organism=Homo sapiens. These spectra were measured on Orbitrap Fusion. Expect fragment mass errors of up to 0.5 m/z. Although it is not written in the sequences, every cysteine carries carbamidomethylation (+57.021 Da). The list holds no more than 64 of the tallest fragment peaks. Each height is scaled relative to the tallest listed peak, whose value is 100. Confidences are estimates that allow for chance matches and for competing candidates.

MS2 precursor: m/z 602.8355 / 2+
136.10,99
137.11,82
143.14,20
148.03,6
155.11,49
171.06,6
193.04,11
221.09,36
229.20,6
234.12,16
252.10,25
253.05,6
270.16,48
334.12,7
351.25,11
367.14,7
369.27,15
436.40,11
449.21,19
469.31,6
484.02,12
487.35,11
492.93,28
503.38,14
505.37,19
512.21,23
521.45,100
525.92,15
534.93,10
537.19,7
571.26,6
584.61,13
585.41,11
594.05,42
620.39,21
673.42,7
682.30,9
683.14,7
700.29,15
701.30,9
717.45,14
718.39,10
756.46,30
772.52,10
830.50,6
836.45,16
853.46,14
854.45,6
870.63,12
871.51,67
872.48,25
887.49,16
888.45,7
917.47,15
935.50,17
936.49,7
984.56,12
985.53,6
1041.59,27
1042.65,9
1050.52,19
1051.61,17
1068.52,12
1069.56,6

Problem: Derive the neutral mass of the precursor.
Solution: Evaluating 2 × (m/z − 1.00728) gives 1203.656 Da.

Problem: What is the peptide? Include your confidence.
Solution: YGIDK[+8.0142]DK[+8.0142]VDK[+8.0142] (confidence 0.99)

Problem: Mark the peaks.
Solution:
  155.11 y1
  270.16 y2
  369.27 y3
  505.37 y4
  620.39 y5
  756.46 y6
  871.51 y7
  436.40 y7²⁺
  984.56 y8
  492.93 y8²⁺
  1041.59 y9
  521.45 y9²⁺
  221.09 b2
  334.12 b3
  449.21 b4
  700.29 b6
  836.45 b7
  935.50 b8
  1050.52 b9
  525.92 b9²⁺
  252.10 y2-H2O
  351.25 y3-H2O
  487.35 y4-H2O
  853.46 y7-H2O
  682.30 b6-H2O
  917.47 b8-H2O
  193.04 a2
  594.05 precursor-H2O²⁺
  701.30 b6 13C
  872.48 y7 13C
  936.49 b8 13C
  985.53 y8 13C
  1042.65 y9 13C

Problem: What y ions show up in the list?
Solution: y1, y2, y3, y4, y5, y6, y7, y8 and y9.